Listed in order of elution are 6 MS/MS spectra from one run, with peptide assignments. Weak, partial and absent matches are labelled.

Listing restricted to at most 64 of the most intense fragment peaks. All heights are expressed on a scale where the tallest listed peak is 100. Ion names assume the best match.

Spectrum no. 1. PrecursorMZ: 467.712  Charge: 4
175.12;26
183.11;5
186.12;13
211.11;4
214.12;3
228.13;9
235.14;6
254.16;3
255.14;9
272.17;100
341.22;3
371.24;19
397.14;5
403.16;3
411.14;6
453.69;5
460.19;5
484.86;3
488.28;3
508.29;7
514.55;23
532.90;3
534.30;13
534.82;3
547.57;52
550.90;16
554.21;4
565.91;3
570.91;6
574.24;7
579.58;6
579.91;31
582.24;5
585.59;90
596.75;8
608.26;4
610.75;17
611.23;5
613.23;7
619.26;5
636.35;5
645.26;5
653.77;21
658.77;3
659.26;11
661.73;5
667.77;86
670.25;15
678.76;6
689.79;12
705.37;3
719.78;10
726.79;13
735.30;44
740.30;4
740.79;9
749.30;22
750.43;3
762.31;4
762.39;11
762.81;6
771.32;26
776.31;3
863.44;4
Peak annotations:
* 175.12 = y1+
* 272.17 = y2+
* 371.24 = y3+
* 186.12 = y3++
* 534.30 = y4+
* 705.37 = y6+
* 762.39 = y7+
* 863.44 = y8+
* 608.26 = y11++
* 689.79 = y12++
* 771.32 = y13++
* 228.13 = b2+
* 254.16 = y2-H2O+
* 255.14 = y2-NH3+
* 762.31 = y13-H2O++
* 762.81 = y13-NH3++
* 211.11 = b2-NH3+
Assignment: INVYYNEATGGNYVPR plus a calcium ion in place of two protons (+37.947 Da), site not determined
Confidence in the match: very likely, 90%
Could also be: n/a

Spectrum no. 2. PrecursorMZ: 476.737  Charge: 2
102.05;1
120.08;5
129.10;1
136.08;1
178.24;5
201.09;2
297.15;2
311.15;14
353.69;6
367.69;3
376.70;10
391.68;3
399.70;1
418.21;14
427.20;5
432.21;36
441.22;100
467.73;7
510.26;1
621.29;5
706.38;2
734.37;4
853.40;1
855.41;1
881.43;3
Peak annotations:
* 853.40 = y8+
* 621.29 = b6+
* 734.37 = b7+
* 201.09 = y2-H2O+
* 129.10 = a2+
* 706.38 = a7+
* 467.73 = prec-H2O++
* 102.05 = imm E
Assignment: VGLALELEA, carrying a calcium ion in place of two protons (+37.947 Da) at an undetermined site
Confidence in the match: toss-up, 40%
Could also be: n/a

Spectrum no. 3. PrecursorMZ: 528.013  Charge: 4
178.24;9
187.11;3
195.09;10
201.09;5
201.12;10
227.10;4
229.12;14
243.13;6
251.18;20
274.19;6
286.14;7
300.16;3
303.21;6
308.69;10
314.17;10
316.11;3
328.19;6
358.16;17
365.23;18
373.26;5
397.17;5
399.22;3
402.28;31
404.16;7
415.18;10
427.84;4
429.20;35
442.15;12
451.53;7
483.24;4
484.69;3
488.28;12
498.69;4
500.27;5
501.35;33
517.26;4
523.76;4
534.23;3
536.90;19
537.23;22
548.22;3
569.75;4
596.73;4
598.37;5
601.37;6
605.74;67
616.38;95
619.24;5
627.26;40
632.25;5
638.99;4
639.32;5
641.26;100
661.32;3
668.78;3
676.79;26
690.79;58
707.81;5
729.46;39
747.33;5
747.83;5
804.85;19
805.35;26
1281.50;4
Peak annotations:
* 303.21 = y2+
* 402.28 = y3+
* 501.35 = y4+
* 251.18 = y4++
* 616.38 = y5+
* 308.69 = y5++
* 729.46 = y6+
* 365.23 = y6++
* 638.99 = y17+++
* 195.09 = b2+
* 442.15 = b8++
* 498.69 = b9++
* 548.22 = b10++
* 605.74 = b11++
* 1281.50 = b12+
* 641.26 = b12++
* 690.79 = b13++
* 747.33 = b14++
* 804.85 = b15++
* 598.37 = y5-H2O+
* 596.73 = b11-H2O++
* 632.25 = b12-H2O++
* 523.76 = prec-NH3++++
* 201.12 = internal-LD-CO
* 229.12 = internal-LD
* 286.14 = internal-VDA
* 314.17 = internal-DVV
* 328.19 = internal-LVD
* 399.22 = internal-LVDA
* 639.32 = y17+++ M+1
* 747.83 = b14++ M+1
* 805.35 = b15++ M+1
Assignment: GHYTEGAELVDAVLDVVRK, carrying a calcium ion in place of two protons (+37.947 Da) at an undetermined site
Confidence in the match: very likely, 90%
Could also be: n/a

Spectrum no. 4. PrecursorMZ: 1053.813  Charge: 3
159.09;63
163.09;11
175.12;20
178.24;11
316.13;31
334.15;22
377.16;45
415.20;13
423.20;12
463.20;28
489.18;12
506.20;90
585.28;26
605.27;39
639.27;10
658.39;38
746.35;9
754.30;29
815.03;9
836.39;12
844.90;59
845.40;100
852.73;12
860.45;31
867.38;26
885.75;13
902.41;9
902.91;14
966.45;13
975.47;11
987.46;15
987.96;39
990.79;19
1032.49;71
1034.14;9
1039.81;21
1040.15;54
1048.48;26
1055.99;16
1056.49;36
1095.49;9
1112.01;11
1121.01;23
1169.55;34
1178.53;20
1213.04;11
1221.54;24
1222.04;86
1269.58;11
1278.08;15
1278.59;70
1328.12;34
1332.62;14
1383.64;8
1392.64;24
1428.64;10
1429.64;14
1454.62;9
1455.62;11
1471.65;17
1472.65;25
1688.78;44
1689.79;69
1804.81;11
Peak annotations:
* 175.12 = y1+
* 658.39 = y5+
* 860.45 = y7+
* 975.47 = y8+
* 1032.49 = y9+
* 1169.55 = y10+
* 585.28 = y10++
* 1332.62 = y11+
* 1688.78 = y15+
* 844.90 = y15++
* 902.41 = y16++
* 987.46 = y18++
* 1055.99 = y19++
* 1221.54 = y22++
* 1278.08 = y23++
* 377.16 = b2+
* 506.20 = b3+
* 605.27 = b4+
* 1471.65 = b12+
* 1428.64 = b25++
* 1112.01 = y20-NH3++
* 1213.04 = y22-NH3++
* 1269.58 = y23-NH3++
* 1383.64 = y25-NH3++
* 163.09 = a1+
* 316.13 = internal-WE
* 415.20 = internal-WEV
* 423.20 = internal-HGID
* 159.09 = imm W
* 845.40 = y15++ M+1
* 902.91 = y16++ M+1
* 1056.49 = y19++ M+1
* 1472.65 = b12+ M+1
* 1689.79 = y15+ M+1
Assignment: (+43.01)-FWEVISDEHGIDPTGTYHGDSDLQLER
Confidence in the match: likely, 80%
Could also be: n/a

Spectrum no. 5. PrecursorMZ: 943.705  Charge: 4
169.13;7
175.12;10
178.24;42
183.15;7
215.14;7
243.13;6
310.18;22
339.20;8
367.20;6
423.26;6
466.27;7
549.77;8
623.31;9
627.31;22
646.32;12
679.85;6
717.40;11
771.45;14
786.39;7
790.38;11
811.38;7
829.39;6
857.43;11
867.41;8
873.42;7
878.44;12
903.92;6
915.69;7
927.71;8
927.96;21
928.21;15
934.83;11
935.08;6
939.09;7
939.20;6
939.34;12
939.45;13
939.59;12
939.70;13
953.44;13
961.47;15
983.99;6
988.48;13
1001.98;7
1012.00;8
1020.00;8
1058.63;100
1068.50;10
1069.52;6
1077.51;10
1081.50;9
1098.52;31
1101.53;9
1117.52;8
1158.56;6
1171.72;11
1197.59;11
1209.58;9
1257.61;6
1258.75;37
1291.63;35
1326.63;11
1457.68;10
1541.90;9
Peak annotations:
* 310.18 = y2+
* 423.26 = y3+
* 717.40 = y5+
* 961.47 = y7+
* 1098.52 = y8+
* 549.77 = y8++
* 1197.59 = y9+
* 1326.63 = y10+
* 1457.68 = y11+
* 1020.00 = y17++
* 1077.51 = y18++
* 857.43 = b8+
* 988.48 = b9+
* 623.31 = b11++
* 679.85 = b12++
* 867.41 = b15++
* 1001.98 = b18++
* 1101.53 = b20++
* 1081.50 = y8-NH3+
* 1068.50 = y18-H2O++
* 939.20 = prec-H2O++++
* 939.45 = prec-NH3++++
* 939.70 = prec-NH3++++ M+1
Assignment: LGSNDKEIMKELMEN(+0.98)GP(+15.99)VQALMEVHEDFFLYK
Confidence in the match: toss-up, 55%
Could also be: LGSNDKEIMKELM(+15.99)EN(+0.98)GPVQALMEVHEDFFLYK - toss-up, 40%
The peaks do not settle the modification site.

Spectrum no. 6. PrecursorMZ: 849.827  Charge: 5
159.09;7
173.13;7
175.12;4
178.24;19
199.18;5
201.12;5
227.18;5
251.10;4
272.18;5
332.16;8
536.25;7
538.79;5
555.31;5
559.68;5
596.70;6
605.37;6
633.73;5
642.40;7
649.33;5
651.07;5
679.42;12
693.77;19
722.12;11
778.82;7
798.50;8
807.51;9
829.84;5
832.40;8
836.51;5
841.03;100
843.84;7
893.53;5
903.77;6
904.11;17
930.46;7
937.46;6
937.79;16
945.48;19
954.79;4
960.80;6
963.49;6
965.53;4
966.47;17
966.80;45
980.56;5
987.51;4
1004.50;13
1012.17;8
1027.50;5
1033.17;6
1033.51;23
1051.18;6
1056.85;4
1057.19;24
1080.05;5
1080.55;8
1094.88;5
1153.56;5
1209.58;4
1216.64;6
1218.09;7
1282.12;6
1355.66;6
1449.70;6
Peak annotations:
* 836.51 = y7+
* 893.53 = y8+
* 980.56 = y9+
* 555.31 = y10++
* 930.46 = y16++
* 1080.05 = y18++
* 1153.56 = y19++
* 1218.09 = y20++
* 1282.12 = y21++
* 1355.66 = y22++
* 904.11 = y22+++
* 937.79 = y23+++
* 1449.70 = y24++
* 966.80 = y24+++
* 1004.50 = y25+++
* 1033.51 = y26+++
* 1057.19 = y27+++
* 1094.88 = y28+++
* 251.10 = b2+
* 536.25 = b4+
* 649.33 = b5+
* 963.49 = b9+
* 1209.58 = y20-NH3++
* 332.16 = b3-H2O+
* 832.40 = b8-H2O+
* 945.48 = b9-H2O+
* 1216.64 = b12-H2O+
* 173.13 = internal-SI-CO
* 199.18 = internal-IL-CO
* 201.12 = internal-SI
* 227.18 = internal-IL
* 159.09 = imm W
* 1080.55 = y18++ M+1
Assignment: YSVWIGGSILASLSTFQQ(+0.98)M(+15.99)WISKQEYDESGPSIVHRK
Confidence in the match: likely, 75%
Could also be: YSVWIGGSILASLSTFQ(+0.98)QM(+15.99)WISKQEYDESGPSIVHRK - long shot, 10%; YSVWIGGSILASLSTFQQM(+15.99)WISKQ(+0.98)EYDESGPSIVHRK - long shot, 5%
The peaks do not settle the modification site.

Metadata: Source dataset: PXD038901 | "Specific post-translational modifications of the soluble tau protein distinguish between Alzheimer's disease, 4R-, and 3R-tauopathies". Sample source (organism): Homo sapiens. Sample conditions: material: post mortem brain cortex. Protease: trypsin. Mass spectrometer: Orbitrap Fusion Lumos. Fragmentation method: HCD.